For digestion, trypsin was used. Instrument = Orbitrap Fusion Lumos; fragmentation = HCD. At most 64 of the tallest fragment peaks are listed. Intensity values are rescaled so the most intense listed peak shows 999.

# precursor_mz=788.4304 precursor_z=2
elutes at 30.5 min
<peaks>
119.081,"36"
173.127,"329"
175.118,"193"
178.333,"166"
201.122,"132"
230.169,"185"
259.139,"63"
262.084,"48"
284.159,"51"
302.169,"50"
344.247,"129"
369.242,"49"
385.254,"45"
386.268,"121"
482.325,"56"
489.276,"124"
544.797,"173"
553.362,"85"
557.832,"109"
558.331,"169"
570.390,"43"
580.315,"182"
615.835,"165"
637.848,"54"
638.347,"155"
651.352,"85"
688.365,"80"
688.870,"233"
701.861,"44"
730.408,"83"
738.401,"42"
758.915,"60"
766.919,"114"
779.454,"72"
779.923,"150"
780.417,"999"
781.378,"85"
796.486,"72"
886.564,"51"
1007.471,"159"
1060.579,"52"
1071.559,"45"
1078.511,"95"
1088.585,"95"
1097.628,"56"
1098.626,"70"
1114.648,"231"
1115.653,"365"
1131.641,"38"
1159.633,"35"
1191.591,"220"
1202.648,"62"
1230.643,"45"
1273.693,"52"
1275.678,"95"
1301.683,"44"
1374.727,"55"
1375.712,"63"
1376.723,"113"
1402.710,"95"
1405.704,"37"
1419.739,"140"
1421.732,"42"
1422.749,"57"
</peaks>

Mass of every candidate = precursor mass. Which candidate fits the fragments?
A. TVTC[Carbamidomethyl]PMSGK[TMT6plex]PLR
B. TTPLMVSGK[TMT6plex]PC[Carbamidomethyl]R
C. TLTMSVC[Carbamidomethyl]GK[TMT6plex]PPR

Select A (TVTC[Carbamidomethyl]PMSGK[TMT6plex]PLR).

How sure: near certain, 99%
Matched peaks:
173.127  a2
175.118  y1
201.122  b2
230.169  cleaved tag
284.159  b3-H2O
302.169  b3
385.254  y3
557.832  y8++
637.848  y9++
688.365  y10++
730.408  internal-PMSGK[TMT6plex]
779.923  prec-NH3++
886.564  y6
1097.628  y8-NH3
1098.626  y8-NH3 M+1
1114.648  y8
1191.591  b9
1375.712  y10